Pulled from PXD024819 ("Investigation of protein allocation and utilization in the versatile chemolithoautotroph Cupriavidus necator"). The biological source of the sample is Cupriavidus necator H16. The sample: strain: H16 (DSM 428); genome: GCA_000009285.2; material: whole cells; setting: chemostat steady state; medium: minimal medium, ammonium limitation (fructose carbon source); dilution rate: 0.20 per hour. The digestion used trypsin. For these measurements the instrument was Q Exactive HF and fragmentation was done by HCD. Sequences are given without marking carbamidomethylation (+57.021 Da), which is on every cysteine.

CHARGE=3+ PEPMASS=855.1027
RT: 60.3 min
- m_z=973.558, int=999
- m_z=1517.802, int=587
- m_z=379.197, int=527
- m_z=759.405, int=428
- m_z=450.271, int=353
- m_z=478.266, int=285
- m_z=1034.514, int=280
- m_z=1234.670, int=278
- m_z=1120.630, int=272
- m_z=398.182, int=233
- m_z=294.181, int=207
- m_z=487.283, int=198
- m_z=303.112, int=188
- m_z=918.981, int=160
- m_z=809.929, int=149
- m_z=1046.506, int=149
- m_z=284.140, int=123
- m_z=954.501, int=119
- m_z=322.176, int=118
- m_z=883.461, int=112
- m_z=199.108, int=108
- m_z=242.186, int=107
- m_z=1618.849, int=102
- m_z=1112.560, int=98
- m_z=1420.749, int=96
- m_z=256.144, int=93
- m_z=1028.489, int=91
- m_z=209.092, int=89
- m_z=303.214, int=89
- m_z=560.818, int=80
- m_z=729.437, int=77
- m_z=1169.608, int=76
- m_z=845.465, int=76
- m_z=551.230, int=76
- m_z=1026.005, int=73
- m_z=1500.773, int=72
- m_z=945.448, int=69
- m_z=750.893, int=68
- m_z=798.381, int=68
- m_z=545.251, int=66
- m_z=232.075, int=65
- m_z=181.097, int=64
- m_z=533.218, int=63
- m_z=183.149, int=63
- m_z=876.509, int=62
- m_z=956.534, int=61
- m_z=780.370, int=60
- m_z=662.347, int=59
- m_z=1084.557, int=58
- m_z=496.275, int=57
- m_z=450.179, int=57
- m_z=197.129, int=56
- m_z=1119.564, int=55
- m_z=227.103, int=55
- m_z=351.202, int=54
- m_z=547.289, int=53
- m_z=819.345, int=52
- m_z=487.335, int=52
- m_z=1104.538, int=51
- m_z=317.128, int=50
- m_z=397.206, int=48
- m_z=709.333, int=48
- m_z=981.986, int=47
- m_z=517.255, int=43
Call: EPIGVCAAFTPWNFPFNQAIRK
Match confidence: 99%
Mods: only the fixed ones
Calculated mass: 2562.2842 Da
Matched intensity: 82%
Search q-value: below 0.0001
Organism: Cupriavidus necator
Observed mass: 2562.286 Da
Peak labels: y2 +RK at 303.214 | y4 +AI at 487.335 | y6 +NQ at 729.437 | y7 +F at 876.509 | y8 +P at 973.558 | y8++ at 487.283 | y9 +F at 1120.630 | y9++ at 560.818 | y10 +N at 1234.670 | y11 +W at 1420.749 | y12 +P at 1517.802 | y12++ at 759.405 | y13 +T at 1618.849 | y13++ at 809.929 | y14++ +F at 883.461 | y15++ +A at 918.981 | y16++ +A at 954.501 | y17++ +C at 1034.514 | y19++ +GV at 1112.560 | b2 +EP at 227.103 | b4 +IG at 397.206 | b5 +V at 496.275 | b8 +CAA at 798.381 | b9 +F at 945.448 | b10 +T at 1046.506 | y8-NH3 at 956.534 | y12-NH3 at 1500.773 | y12-NH3++ at 750.893 | y17-NH3++ at 1026.005 | b2-H2O at 209.092 | b3-H2O at 322.176 | b4-H2O at 379.197 | b5-H2O at 478.266 | b7-H2O at 709.333 | b8-H2O at 780.370 | b10-H2O at 1028.489 | a2 at 199.108 | internal-CA at 232.075 | internal-PW-CO at 256.144 | internal-PW at 284.140 | internal-CAA at 303.112 | internal-GVC at 317.128 | internal-PWN at 398.182 | internal-CAAF at 450.179 | internal-PWNF at 545.251